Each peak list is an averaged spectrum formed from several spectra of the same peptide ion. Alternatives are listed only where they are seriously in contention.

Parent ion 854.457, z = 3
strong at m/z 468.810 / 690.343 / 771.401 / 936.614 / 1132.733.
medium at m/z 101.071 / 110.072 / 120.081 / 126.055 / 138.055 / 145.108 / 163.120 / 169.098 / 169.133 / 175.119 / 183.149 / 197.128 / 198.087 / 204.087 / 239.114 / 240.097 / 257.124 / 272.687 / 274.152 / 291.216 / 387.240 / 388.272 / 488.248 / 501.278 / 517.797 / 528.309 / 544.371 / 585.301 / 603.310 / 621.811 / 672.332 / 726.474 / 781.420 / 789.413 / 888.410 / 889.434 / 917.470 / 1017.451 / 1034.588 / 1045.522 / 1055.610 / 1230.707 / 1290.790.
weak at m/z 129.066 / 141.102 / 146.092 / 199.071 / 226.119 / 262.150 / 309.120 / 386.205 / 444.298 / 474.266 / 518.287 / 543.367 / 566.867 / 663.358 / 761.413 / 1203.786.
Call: (itraq4)-ELSESVQQQSAPVPLIS(ph)PK(itraq4)R 99%
PTMs: an iTRAQ 4-plex tag on the N-terminus, phosphorylation on S17 and an iTRAQ 4-plex tag on K19 | Formula: C103[13C]6H186N29[15N]2O37P | Calculated mass: 2560.3506 Da | Intensity explained: 67% | Bonds covered: 12 of 19 | Order not shown by the fragments: Q9-A11, P12-V13, P14-S17, P18-K19
Fragment ions:
y1 175.12
y3 544.37
y3++ 272.69
y7 1034.59
y7++ 517.80
y9 1230.71
b1 274.15
b2 387.24
b3 474.27
b4 603.31
b5 690.34
b6 789.41
b7 917.47
b8 1045.52
y5-H3PO4 726.47
y7-H3PO4 936.61
y7-H3PO4++ 468.81
y9-H3PO4 1132.73
y9-H3PO4++ 566.87
y11-H3PO4 1290.79
b4-H2O 585.30
b5-H2O 672.33
b6-H2O 771.40
a6 761.41
internal AP-CO 141.10
internal AP 169.10
internal PV-CO 169.13
internal PV 197.13
internal QQ 257.12
imm Q 101.07
cleaved tag 145.11

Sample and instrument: Sample source (organism): Mus musculus. Fragmentation | HCD.